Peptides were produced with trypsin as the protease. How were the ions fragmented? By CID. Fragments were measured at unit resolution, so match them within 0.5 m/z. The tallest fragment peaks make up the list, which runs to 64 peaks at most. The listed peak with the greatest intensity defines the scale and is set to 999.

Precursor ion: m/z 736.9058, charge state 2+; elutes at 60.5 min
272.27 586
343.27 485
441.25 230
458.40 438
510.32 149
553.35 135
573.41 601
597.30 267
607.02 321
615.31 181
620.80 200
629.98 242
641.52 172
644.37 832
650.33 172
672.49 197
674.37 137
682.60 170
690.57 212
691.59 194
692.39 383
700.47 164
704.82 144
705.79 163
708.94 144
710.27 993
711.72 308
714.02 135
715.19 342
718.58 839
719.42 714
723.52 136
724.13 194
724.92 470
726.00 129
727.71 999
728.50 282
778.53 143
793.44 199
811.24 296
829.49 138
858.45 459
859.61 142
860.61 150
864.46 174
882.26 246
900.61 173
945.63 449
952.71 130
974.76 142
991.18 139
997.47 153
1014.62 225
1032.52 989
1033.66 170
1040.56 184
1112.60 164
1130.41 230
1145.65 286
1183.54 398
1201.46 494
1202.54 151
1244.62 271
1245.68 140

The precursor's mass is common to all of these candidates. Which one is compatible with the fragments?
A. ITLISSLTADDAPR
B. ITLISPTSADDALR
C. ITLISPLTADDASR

Option A. Compare the matched b and y ions: 17 for A, 7 for B and 6 for C.

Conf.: almost certain
Annotation: {"272.27": "y2", "343.27": "y3", "441.25": "y4-NH3 or b4", "458.40": "y4", "510.32": "b5-H2O", "573.41": "y5", "615.31": "b6", "629.98": "y12++", "644.37": "y6", "727.71": "p-H2O++", "829.49": "b8", "858.45": "y8", "859.61": "y8 isotope", "900.61": "b9", "945.63": "y9", "1032.52": "y10", "1033.66": "y10 isotope", "1112.60": "b11-H2O", "1145.65": "y11"}